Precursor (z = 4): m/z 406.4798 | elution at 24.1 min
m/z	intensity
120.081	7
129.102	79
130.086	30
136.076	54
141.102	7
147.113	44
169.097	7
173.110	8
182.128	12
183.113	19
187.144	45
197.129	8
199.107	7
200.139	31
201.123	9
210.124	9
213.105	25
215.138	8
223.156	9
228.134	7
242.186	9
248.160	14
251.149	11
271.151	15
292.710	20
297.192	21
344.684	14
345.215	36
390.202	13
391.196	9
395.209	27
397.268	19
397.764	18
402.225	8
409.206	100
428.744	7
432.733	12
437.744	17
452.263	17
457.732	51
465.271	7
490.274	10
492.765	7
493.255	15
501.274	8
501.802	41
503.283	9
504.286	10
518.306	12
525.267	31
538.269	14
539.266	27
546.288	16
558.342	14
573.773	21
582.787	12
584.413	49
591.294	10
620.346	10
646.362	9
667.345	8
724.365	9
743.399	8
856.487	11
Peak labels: 147.113 -> y1 +K, 518.306 -> y4 +SRQ, 646.362 -> y5 +Q, 437.744 -> y7++ +DL, 251.149 -> b2 +HL, 432.733 -> b7++, 129.102 -> y1-H2O, 130.086 -> y1-NH3, 501.274 -> y4-NH3, 492.765 -> y8-H2O++, 493.255 -> y8-NH3++, 490.274 -> b4-H2O, 223.156 -> a2, 402.225 -> p-NH3++++
Peptide candidates:
* HLKEIQDLQSRQK - 98%
Monoisotopic mass: 1621.8900 Da | Error: +0.1 ppm | Share of listed intensity explained: 22% | Backbone bonds with an ion: 6 of 12 | Protein's organism: Mus musculus | Residues whose order the peaks leave open: H1-L2, K3-Q6, S10-Q12

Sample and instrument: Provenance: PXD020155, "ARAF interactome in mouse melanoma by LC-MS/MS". Species: Mus musculus. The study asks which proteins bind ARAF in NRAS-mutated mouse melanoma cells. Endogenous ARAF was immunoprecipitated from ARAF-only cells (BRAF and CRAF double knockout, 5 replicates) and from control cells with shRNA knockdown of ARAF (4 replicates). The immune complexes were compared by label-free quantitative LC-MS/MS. Experimental condition: strain: NRAS-mutated mouse melanoma cells; material: cultured melanoma cells; medium: HAM F-12 with 10% fetal bovine serum; extract: anti-ARAF immunoprecipitation, on-bead tryptic digest. Digestion was done with trypsin. Run on Q Exactive HF-X, fragmented with HCD.